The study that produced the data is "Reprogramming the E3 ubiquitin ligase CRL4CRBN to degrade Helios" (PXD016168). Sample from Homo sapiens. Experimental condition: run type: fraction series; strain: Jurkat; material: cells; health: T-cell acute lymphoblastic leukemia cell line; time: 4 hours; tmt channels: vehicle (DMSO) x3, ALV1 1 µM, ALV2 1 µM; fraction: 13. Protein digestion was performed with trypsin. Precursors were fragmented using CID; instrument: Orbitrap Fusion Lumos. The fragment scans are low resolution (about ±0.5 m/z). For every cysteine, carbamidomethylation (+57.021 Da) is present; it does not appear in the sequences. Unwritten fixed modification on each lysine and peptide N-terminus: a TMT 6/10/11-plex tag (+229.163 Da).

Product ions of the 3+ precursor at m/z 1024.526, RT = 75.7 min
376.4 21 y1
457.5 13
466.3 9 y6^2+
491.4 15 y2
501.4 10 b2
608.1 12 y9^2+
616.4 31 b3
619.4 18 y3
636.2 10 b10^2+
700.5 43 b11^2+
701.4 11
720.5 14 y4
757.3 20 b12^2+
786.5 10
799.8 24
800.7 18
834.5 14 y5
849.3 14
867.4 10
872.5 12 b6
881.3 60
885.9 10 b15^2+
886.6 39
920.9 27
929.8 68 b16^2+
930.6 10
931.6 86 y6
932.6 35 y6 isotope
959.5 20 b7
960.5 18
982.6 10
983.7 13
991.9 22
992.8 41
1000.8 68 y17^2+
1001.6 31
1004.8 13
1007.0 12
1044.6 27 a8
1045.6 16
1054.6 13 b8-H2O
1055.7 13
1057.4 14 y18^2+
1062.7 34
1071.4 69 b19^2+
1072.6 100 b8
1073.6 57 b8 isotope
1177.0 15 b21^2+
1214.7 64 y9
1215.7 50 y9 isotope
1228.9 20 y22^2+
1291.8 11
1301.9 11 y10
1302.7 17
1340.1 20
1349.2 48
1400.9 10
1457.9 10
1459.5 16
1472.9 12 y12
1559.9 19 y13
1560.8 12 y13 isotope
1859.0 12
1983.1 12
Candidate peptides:
1) RDDGQASIPTEISGNSPVSPNTQDK: almost certain
PTMs: only the fixed ones | Calculated monoisotopic mass: 3070.5573 Da | Matched intensity: 62% | Cleavages seen: 17 of 24 | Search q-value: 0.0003 | Protein: Bridge-like lipid transfer protein family member 1 (BLTP1, Q2LD37) | Location: 1272-1296 | Order taken from the database: R1-D2, G4-A6, P9-T10, G14-N15, P17-S19